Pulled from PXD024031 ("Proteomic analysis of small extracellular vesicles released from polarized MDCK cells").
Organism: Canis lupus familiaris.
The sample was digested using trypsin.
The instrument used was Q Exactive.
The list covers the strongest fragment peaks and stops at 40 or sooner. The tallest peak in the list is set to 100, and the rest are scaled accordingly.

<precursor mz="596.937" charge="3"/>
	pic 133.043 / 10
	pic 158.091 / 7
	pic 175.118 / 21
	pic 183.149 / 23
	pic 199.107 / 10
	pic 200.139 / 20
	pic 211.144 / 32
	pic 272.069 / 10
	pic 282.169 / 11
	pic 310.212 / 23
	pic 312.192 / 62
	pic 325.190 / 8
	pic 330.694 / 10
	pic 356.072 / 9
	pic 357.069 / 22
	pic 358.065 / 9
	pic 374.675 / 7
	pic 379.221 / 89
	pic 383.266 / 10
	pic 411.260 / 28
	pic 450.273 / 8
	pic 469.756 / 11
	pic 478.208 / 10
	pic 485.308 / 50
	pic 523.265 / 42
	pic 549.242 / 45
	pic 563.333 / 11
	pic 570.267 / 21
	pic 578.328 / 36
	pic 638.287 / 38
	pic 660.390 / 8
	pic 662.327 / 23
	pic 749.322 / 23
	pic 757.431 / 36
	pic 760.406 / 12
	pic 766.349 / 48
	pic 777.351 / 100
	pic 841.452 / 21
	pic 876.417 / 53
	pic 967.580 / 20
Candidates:
* [-17.0265]-QQTHALDVM[+15.9949]QDSFNR [near certain, 99%]
PTMs: cyclisation to pyroglutamate on the N-terminus and oxidation on M9
Calculated mass: 1787.7897 Da
Share of listed intensity explained: 40%
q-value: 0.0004
From protein: Clusterin (CLU, P25473)
Protein's organism: Canis lupus
Peak assignments: 158.091 is y(1)-NH3 | 175.118 is y(1) | 374.675 is y(6)-H2O^2 | 478.208 is b(4) | 523.265 is y(4) | 549.242 is b(5) | 638.287 is y(5) | 662.327 is b(6) | 749.322 is y(6)-NH3 | 766.349 is y(6) | 777.351 is b(7) | 876.417 is b(8)